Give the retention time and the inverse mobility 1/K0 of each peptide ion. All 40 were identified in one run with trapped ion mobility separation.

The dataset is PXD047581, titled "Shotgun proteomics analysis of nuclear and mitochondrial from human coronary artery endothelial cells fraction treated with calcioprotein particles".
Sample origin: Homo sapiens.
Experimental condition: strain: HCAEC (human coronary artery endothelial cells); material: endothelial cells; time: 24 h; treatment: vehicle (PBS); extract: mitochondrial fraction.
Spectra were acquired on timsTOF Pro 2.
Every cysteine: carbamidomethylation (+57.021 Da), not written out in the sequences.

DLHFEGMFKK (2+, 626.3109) RT 25.0 min; 1/K0 = 0.928
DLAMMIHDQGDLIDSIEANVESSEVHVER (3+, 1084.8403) RT 51.2 min; 1/K0 = 1.236
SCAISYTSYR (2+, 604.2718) RT 17.2 min; 1/K0 = 0.892
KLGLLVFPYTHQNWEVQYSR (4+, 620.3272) RT 41.6 min; 1/K0 = 0.851
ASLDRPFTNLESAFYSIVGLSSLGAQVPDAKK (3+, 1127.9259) RT 52.7 min; 1/K0 = 1.322
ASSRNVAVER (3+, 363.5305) RT 8.6 min; 1/K0 = 0.706
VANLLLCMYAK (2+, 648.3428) RT 40.9 min; 1/K0 = 0.950
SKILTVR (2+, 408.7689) RT 10.3 min; 1/K0 = 0.775
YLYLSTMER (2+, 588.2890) RT 28.8 min; 1/K0 = 0.912
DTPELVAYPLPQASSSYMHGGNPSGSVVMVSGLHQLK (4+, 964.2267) RT 44.4 min; 1/K0 = 1.157
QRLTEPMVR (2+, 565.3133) RT 12.7 min; 1/K0 = 0.876
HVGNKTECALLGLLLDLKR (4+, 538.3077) RT 45.0 min; 1/K0 = 0.852
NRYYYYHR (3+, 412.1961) RT 9.1 min; 1/K0 = 0.711
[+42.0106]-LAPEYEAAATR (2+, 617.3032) RT 29.7 min; 1/K0 = 0.927
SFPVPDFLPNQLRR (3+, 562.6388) RT 43.2 min; 1/K0 = 0.792
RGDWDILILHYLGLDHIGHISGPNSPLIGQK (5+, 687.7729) RT 51.6 min; 1/K0 = 0.936
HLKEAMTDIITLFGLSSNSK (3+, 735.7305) RT 49.0 min; 1/K0 = 0.908
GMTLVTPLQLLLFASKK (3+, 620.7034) RT 52.9 min; 1/K0 = 0.901
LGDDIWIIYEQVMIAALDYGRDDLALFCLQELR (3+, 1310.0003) RT 54.9 min; 1/K0 = 1.255
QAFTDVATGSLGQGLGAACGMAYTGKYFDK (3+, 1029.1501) RT 43.8 min; 1/K0 = 1.108
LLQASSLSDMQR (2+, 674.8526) RT 24.8 min; 1/K0 = 0.985
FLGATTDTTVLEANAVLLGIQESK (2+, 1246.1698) RT 51.4 min; 1/K0 = 1.352
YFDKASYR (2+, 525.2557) RT 10.7 min; 1/K0 = 0.840
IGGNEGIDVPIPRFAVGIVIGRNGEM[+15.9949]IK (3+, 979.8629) RT 50.1 min; 1/K0 = 1.192
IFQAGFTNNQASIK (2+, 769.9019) RT 28.1 min; 1/K0 = 1.028
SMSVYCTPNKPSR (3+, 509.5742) RT 12.3 min; 1/K0 = 0.798
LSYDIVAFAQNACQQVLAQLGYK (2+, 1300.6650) RT 53.8 min; 1/K0 = 1.356
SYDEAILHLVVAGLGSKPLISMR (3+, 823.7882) RT 51.5 min; 1/K0 = 1.101
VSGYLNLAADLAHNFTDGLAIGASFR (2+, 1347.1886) RT 53.1 min; 1/K0 = 1.394
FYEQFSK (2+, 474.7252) RT 17.0 min; 1/K0 = 0.823
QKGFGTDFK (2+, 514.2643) RT 12.1 min; 1/K0 = 0.840
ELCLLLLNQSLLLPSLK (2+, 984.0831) RT 53.6 min; 1/K0 = 1.199
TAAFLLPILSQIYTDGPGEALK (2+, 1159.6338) RT 54.0 min; 1/K0 = 1.276
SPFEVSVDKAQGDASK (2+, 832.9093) RT 18.7 min; 1/K0 = 1.071
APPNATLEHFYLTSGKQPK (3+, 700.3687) RT 24.7 min; 1/K0 = 0.933
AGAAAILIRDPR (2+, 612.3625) RT 21.0 min; 1/K0 = 0.962
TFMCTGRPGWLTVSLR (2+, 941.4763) RT 40.1 min; 1/K0 = 1.169
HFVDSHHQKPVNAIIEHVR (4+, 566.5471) RT 16.0 min; 1/K0 = 0.868
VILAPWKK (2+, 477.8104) RT 21.0 min; 1/K0 = 0.860
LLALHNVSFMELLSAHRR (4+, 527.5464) RT 41.4 min; 1/K0 = 0.798